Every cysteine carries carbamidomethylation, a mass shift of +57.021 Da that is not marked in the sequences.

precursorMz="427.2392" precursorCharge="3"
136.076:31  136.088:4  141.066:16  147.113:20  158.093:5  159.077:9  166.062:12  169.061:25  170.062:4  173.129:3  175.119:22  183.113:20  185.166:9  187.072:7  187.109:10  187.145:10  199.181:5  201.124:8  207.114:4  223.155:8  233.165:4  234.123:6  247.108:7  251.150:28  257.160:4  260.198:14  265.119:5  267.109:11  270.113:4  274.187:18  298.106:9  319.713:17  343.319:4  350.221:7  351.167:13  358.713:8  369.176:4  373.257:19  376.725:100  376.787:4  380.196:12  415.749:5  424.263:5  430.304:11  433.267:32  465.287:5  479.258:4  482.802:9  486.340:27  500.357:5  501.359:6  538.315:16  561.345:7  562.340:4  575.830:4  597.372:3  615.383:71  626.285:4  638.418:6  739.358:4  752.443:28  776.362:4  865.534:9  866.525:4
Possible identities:
1. EGEVLHELVVR 0.99
Modifications: none; Formula: C56H94N16O18; Theoretical neutral mass: 1278.6932 Da; Bonds covered: 10 of 10; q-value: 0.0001; Observed mass: 1278.696 Da
Assigned peaks: 376.73 [y6^2]; 615.38 [y5]; 433.27 [y7^2]; 251.15 [internal LH]; 752.44 [y6]; 486.34 [y4]; 169.06 [b2-H2O]; 175.12 [y1]; 373.26 [y3]; 274.19 [y2]; 538.32 [y9-H2O^2]; 380.20 [internal LHE]; 267.11 [internal HE]; 865.53 [y7]; 159.08 [a2]; 298.11 [b3-H2O]; 482.80 [y8^2]; 223.16 [internal LH-CO]; 187.07 [b2]; 350.22 [internal VLH]; 158.09 [y1-NH3]; 424.26 [y7-H2O^2]; 170.06 [b2-H2O isotope]; 575.83 [y10^2]; 257.16 [y2-NH3]; 776.36 [b7-H2O]; 597.37 [y5-H2O]

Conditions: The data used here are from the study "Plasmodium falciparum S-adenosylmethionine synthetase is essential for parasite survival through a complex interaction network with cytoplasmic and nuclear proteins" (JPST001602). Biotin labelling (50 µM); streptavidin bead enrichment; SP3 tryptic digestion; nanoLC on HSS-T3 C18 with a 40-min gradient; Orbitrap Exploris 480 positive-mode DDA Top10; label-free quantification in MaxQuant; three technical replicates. Experimental condition: organism: Plasmodium falciparum; strain: NF54; extract: streptavidin pull-down of biotinylated proteins; method: nanoLC-MS/MS Orbitrap Exploris 480 DDA positive mode. Digestion: trypsin. Spectra were acquired by HCD fragmentation.